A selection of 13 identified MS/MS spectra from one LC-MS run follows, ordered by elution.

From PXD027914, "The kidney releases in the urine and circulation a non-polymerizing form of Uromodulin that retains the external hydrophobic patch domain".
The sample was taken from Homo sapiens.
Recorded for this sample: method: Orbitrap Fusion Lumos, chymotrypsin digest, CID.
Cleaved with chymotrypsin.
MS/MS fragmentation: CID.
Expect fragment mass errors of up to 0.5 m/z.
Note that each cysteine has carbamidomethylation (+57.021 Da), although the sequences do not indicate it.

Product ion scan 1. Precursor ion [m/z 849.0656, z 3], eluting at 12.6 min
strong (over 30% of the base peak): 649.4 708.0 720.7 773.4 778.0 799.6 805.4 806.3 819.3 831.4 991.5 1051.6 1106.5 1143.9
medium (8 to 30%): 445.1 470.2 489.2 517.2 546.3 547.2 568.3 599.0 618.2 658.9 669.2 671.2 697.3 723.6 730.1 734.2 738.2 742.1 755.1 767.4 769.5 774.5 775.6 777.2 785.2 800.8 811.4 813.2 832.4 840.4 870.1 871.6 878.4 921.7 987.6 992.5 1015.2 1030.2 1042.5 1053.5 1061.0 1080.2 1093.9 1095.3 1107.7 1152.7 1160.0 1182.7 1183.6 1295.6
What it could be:
1. VEKCCKADDKETCFAEEGKKL | 0.99
Error: +3.6 ppm
Bonds covered: 9 of 20
Protein: Albumin (ALB, P02768)
Precursor neutral mass: 2544.175 Da
Order not fixed by the main ion series: V1-E2, C5-K6, A7-D8, K10-E11, T12-C13, F14-K19, K20-L21
Peak labels: 805.4 b6; 773.4 y19^3; 1143.9 b19^2; 720.7 y12^2; 778.0 y13^2; 1106.5 b9; 806.3 b6 M+1; 991.5 b8; 813.2 b13^2; 1095.3 y18^2; 992.5 b8 M+1; 489.2 b12^3 or a4; 1107.7 b9 M+1; 517.2 b4; 921.7 y8 or b15^2; 1015.2 y17^2; 1182.7 y10

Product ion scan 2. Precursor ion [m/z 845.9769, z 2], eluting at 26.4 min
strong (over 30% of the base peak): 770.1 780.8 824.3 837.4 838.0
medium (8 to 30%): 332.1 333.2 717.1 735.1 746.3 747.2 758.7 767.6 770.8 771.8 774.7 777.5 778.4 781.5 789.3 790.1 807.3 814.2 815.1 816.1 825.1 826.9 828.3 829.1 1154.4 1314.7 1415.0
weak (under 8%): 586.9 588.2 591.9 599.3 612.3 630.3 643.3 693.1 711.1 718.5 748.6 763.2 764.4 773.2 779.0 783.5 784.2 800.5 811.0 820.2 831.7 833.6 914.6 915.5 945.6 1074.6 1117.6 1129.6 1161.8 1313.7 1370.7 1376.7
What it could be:
1. TGRQSSEITRTITKL | 0.90
Error: +1.1 ppm
Bonds covered: 5 of 14
Protein: Alpha-2-macroglobulin (A2M, P01023)
Precursor neutral mass: 1689.939 Da
Order not fixed by the main ion series: T1-R3, Q4-S5, I8-K14
Peak labels: 780.8 b14^2; 837.4 prec-H2O^2; 746.3 b7; 747.2 b7 M+1; 1074.6 y9; 945.6 y8; 599.3 b6-H2O; 1161.8 y10; 1313.7 b12-NH3; 1376.7 y12

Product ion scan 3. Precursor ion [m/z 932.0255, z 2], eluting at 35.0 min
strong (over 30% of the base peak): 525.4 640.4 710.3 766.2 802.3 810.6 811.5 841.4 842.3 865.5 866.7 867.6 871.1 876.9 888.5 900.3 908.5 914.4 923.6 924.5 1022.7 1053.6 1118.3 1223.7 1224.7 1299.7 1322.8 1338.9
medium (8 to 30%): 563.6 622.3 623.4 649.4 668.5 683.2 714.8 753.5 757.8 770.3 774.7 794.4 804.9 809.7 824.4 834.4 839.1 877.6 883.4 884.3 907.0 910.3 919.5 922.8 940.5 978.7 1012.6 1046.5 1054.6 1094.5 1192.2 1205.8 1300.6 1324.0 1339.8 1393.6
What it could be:
1. LGANGKVAVIVSNDHAGKL | 0.99
Error: -0.5 ppm
Bonds covered: 6 of 18
Protein: IgGFc-binding protein (FCGBP, Q9Y6R7)
Precursor neutral mass: 1862.036 Da
Order not fixed by the main ion series: L1-K6, A8-V9, S12-D14, H15-L19
Peak labels: 1053.6 y10; 1223.7 y12; 866.7 b18^2 or y18-H2O^2; 640.4 y6 or b7; 810.6 b9; 841.4 y8; 525.4 y5; 1338.9 b14; 1022.7 b11; 1322.8 y13; 1224.7 y12 M+1; 940.5 y9; 622.3 y6-H2O or b7-H2O; 1339.8 b14 M+1; 1054.6 y10 M+1

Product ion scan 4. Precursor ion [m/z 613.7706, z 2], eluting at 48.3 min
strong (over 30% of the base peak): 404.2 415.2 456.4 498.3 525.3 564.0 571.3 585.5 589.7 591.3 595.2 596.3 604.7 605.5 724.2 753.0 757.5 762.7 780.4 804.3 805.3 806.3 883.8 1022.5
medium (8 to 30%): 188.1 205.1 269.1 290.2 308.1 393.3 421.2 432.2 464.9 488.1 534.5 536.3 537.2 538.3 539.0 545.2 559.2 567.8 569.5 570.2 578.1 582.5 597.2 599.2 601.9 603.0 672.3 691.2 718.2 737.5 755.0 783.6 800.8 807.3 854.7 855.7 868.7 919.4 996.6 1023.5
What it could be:
1. GSYLDDEKNW | 0.99
Error: +1.2 ppm
Bonds covered: 6 of 9
Protein: Alpha-1-acid glycoprotein 2 (ORM2, P19652)
Precursor neutral mass: 1225.527 Da
Order not fixed by the main ion series: S2-Y3, D6-E7, K8-N9
Peak labels: 604.7 prec-H2O^2; 806.3 y6; 1022.5 b9; 585.5 y9^2; 780.4 b7; 691.2 y5; 290.2 b3-H2O; 1023.5 b9 M+1; 536.3 b5; 393.3 a4; 205.1 y1; 421.2 b4; 308.1 b3; 919.4 y7; 559.2 y4-NH3; 807.3 y6 M+1

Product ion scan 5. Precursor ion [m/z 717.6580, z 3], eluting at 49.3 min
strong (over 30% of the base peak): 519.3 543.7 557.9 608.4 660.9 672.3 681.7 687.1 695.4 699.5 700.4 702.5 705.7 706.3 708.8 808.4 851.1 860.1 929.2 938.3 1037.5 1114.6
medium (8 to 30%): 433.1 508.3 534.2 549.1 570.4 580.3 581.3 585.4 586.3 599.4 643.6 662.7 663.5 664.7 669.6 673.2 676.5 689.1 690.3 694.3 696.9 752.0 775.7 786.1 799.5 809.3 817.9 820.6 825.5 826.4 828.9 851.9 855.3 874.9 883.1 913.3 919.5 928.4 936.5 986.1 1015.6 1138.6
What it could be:
1. NYPHTSVTDVTQNNFHNY | 0.99
Error: +3.2 ppm
Bonds covered: 9 of 17
Protein: Inter-alpha-trypsin inhibitor heavy chain H2 (ITIH2, P19823)
Precursor neutral mass: 2149.952 Da
Order not fixed by the main ion series: N1-H4, T5-V7, T8-D9, H16-Y18
Peak labels: 860.1 b15^2; 672.3 b12^2; 808.4 y6; 1114.6 b10; 557.9 b10^2; 608.4 b11^2; 519.3 y8^2; 1037.5 y8; 694.3 y5; 919.5 b16-H2O^2 or y7-NH3; 928.4 b16^2 or y16-H2O^2; 936.5 y7; 508.3 b9^2; 433.1 y3; 599.4 b11-H2O^2; 799.5 b7; 580.3 y4; 809.3 y6 M+1; 1015.6 b9; 820.6 y14^2

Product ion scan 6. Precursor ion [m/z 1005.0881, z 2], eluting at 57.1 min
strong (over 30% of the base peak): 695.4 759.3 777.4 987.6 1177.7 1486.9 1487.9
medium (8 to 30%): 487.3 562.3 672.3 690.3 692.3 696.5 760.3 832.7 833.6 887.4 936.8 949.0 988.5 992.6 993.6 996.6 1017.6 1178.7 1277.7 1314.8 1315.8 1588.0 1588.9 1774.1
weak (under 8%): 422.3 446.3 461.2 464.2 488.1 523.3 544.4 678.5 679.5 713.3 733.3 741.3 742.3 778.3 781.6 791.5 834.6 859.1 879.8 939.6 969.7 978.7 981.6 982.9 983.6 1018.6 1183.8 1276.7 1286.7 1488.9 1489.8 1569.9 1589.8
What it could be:
1. HVGKTPIVGQPSIPGGPVRL | 0.90
Error: +1.7 ppm
Bonds covered: 9 of 19
Protein: Alpha-2-HS-glycoprotein (AHSG, P12763)
Precursor neutral mass: 2008.162 Da
Order not fixed by the main ion series: G3-K4, P6-I7, G9-Q10, P11-I13, P14-R19
Peak labels: 695.4 y7; 1486.9 y15; 1177.7 y12; 887.4 y18^2; 992.6 y10; 696.5 y7 M+1; 1314.8 b13; 1315.8 b13 M+1; 1588.0 y16; 1178.7 y12 M+1; 993.6 y10 M+1; 1588.9 y16 M+1; 936.8 y19^2; 1017.6 b10; 939.6 b19^2; 678.5 y7-NH3; 791.5 y8-NH3; 1276.7 y13; 1018.6 b10 M+1; 1569.9 y16-H2O; 422.3 b4; 1183.8 b12-H2O; 1286.7 a13

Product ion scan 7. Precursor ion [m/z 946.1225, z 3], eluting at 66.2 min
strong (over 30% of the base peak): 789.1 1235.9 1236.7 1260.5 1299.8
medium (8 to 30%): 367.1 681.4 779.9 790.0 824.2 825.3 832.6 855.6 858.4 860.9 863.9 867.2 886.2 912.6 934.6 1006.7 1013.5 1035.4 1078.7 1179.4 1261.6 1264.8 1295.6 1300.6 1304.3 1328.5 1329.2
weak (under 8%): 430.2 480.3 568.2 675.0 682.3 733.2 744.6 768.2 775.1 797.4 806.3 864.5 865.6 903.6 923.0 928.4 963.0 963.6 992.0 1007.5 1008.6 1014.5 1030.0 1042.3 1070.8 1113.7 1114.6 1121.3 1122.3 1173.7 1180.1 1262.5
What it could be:
1. TQPPSVSGAPGQRVTISCTGSSSNIGAGY | 0.99
Error: -0.0 ppm
Bonds covered: 17 of 28
Precursor neutral mass: 2835.346 Da
Order not fixed by the main ion series: T1-Q2, P3-S7, P10-Q12, R13-I16, G26-A27
Peak labels: 789.1 b16^2; 1235.9 b25^2; 1299.8 b27^2; 1260.5 y13; 1006.7 y20^2; 825.3 b9; 1261.6 y13 M+1; 1179.4 b24^2; 1035.4 b21^2; 1304.3 y27^2; 912.6 y10 or b18^2; 1328.5 b28^2; 367.1 y4; 832.6 b17^2; 681.4 y7; 1078.7 b22^2; 1013.5 y11; 779.9 b16-H2O^2; 855.6 y9; 768.2 y8; 1173.7 y12; 682.3 y7 M+1; 865.6 y17^2; 1070.8 y22^2; 1122.3 b23^2; 1014.5 y11 M+1; 480.3 y5; 903.6 b18-H2O^2; 963.0 b19^2; 1042.3 y21^2; 797.4 a9

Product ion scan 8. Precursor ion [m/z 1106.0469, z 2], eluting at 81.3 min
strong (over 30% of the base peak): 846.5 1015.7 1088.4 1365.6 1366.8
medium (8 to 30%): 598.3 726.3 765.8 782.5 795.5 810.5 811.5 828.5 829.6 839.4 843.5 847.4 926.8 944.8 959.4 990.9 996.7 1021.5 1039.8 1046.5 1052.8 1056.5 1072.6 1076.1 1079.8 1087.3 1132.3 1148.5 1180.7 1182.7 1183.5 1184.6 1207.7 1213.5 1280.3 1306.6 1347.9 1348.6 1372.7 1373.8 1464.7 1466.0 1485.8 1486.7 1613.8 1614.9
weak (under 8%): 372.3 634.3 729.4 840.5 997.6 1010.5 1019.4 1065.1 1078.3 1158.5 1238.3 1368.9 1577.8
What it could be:
1. M[Oxidation]ATSQVLVPSKDVLQGTEEY | 0.90
Error: +0.7 ppm
Bonds covered: 8 of 19
Precursor neutral mass: 2210.079 Da
Order not fixed by the main ion series: M1-V6, P9-K11, D12-V13, G16-E19
Peak labels: 1365.6 y12; 1366.8 y12 M+1; 846.5 b8; 1015.7 b19^2; 828.5 b8-H2O; 1485.8 b14; 829.6 b8-H2O M+1; 1373.8 b13 M+1; 1372.7 b13; 839.4 y7; 1486.7 b14 M+1; 1464.7 y13; 726.3 y6; 1613.8 b15; 847.4 b8 M+1; 1348.6 y12-NH3; 1614.9 b15 M+1; 598.3 y5; 634.3 b6; 729.4 b7-H2O; 1577.8 y14; 840.5 y7 M+1; 1158.5 b11

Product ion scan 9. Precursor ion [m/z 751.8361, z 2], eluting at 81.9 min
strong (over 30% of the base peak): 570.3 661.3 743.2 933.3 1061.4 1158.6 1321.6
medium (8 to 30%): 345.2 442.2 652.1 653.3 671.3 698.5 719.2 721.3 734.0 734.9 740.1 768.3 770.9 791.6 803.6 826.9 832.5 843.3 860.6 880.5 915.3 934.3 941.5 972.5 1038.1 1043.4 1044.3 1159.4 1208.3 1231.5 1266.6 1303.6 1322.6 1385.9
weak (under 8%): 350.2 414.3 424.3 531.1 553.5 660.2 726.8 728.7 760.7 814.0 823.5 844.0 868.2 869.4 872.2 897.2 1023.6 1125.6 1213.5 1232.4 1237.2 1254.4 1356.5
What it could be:
1. GITGLQTGDEADYY | 0.99
Error: +0.3 ppm
Bonds covered: 8 of 13
Protein: Immunoglobulin lambda variable 1-51 (IGLV1-51, P01701)
Precursor neutral mass: 1501.658 Da
Order not fixed by the main ion series: G1-T3, G4-L5, G8-D9, A11-D12
Peak labels: 1158.6 b12; 1321.6 b13; 1061.4 y9; 933.3 y8; 743.2 prec-H2O^2; 570.3 b6; 345.2 y2; 1043.4 b11 or y9-H2O; 442.2 b5; 1159.4 b12 M+1; 1322.6 b13 M+1; 972.5 b10; 843.3 b9; 934.3 y8 M+1; 1231.5 y11; 671.3 b7; 1303.6 b13-H2O; 915.3 y8-H2O; 660.2 y5; 1232.4 y11 M+1; 424.3 b5-H2O; 414.3 a5; 1213.5 y11-H2O; 531.1 y4

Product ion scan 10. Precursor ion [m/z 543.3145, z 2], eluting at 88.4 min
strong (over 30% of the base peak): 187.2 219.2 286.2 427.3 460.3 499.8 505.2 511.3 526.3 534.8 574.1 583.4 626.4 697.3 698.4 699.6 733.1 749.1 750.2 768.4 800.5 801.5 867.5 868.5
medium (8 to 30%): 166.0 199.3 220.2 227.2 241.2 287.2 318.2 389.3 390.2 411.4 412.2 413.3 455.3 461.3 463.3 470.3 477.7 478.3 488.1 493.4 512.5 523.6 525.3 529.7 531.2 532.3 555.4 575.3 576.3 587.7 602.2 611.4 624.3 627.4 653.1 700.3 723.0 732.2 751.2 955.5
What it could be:
1. SVVPTAAAAVSL | 0.99
Error: +1.5 ppm
Bonds covered: 7 of 11
Protein: Complement C4-A (C4A, P0C0L4)
Precursor neutral mass: 1084.614 Da
Order not fixed by the main ion series: S1-V2, P4-A6, S11-L12
Peak labels: 219.2 y2; 867.5 b10; 800.5 y9; 626.4 b7; 286.2 b3; 460.3 y5; 697.3 b8; 187.2 b2; 768.4 b9; 389.3 y4; 531.2 y6; 461.3 y5 M+1; 555.4 b6; 318.2 y3; 627.4 b7 M+1

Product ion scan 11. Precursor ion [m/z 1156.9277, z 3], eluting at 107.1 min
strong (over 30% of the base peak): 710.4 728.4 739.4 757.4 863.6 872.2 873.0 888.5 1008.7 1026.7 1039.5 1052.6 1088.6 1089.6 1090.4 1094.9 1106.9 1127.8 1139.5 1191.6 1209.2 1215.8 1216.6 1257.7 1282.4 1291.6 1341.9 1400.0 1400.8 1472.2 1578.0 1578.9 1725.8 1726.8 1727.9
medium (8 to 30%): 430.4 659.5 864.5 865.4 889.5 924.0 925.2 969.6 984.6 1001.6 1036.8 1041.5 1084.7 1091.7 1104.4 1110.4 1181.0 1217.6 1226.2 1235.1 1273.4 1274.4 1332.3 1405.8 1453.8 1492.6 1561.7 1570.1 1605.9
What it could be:
1. VTNPDGSPAYRVPVAVQGEDTVQSLTQGDGVAKL | 0.90
Error: +2.3 ppm
Bonds covered: 14 of 33
Protein: Complement C3 (C3, P01024)
Precursor neutral mass: 3467.761 Da
Order not fixed by the main ion series: V1-N3, P4-D5, G6-S7, P8-V12, P13-V14, A15-E19, D20-V22, G28-G30, A32-L34
Peak labels: 1216.6 y12; 888.5 y9; 1052.6 y31^3; 1088.6 y11; 1472.2 y29^2; 1400.0 y27^2; 1008.7 y20^2; 1578.0 y31^2; 1089.6 y11 M+1; 1257.7 b12; 1106.9 y22^2; 1291.6 b25^2; 1341.9 b26^2; 659.5 y7; 430.4 y4; 1570.1 b31^2; 1217.6 y12 M+1; 1405.8 b27^2; 1001.6 y10; 889.5 y9 M+1; 1453.8 b14; 969.6 b19^2; 984.6 y10-NH3 or b10-H2O

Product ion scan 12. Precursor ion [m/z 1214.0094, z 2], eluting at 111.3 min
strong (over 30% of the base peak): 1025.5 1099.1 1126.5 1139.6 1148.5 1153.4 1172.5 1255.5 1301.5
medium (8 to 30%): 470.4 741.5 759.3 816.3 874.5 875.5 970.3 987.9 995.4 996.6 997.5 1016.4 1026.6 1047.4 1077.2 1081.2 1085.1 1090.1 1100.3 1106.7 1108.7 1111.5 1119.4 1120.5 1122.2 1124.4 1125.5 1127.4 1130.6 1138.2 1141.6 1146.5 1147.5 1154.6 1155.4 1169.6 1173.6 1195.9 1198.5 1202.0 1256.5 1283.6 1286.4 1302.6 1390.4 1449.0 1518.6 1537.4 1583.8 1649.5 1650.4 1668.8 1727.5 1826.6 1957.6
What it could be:
1. TTPAVCEGPCVEGCQCDAGFVL | 0.90
Error: +1.3 ppm
Bonds covered: 6 of 21
Protein: IgGFc-binding protein (FCGBP, Q9Y6R7)
Precursor neutral mass: 2426.004 Da
Order not fixed by the main ion series: T1-V5, C6-E7, P9-V11, G13-C14, Q15-L22
Peak labels: 1172.5 b11; 1301.5 b12; 1126.5 y10; 1255.5 y11; 1127.4 y10 M+1; 759.3 b7; 1173.6 b11 M+1; 470.4 b5; 741.5 b7-H2O; 1518.6 b14; 1668.8 y15; 1302.6 b12 M+1; 1283.6 b12-H2O; 816.3 b8; 1256.5 y11 M+1

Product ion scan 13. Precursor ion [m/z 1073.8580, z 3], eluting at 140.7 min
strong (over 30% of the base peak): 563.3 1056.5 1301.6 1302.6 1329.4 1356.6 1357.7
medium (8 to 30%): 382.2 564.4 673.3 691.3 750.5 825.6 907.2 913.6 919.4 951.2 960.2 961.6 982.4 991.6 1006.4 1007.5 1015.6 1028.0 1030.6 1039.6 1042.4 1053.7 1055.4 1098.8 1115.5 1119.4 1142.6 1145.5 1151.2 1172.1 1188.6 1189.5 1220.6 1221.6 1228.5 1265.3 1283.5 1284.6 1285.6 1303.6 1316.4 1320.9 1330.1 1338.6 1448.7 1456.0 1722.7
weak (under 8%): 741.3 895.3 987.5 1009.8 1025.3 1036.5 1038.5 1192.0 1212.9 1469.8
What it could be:
1. SPSVEGSSTELNLPETANSVTLSDLQPGVQY | 0.90
Error: +1.7 ppm
Bonds covered: 9 of 30
Protein: Fibronectin (FN1, P02751)
Precursor neutral mass: 3218.552 Da
Order not fixed by the main ion series: S1-N12, P14-S19, T21-L22, D24-L25, P27-V29, Q30-Y31
Peak labels: 563.3 y5; 1301.6 b13; 1302.6 b13 M+1; 1329.4 b26^2; 1056.5 b11-H2O; 1006.4 y9; 564.4 y5 M+1; 1265.3 b25^2; 1007.5 y9 M+1; 1284.6 b13-NH3; 1188.6 b12; 691.3 y6; 1456.0 b29^2; 1220.6 y11; 1189.5 b12 M+1; 991.6 b20-H2O^2; 919.4 y8; 1285.6 b13-NH3 M+1; 673.3 y6-H2O; 1283.5 b13-H2O; 951.2 b19^2; 1151.2 b23^2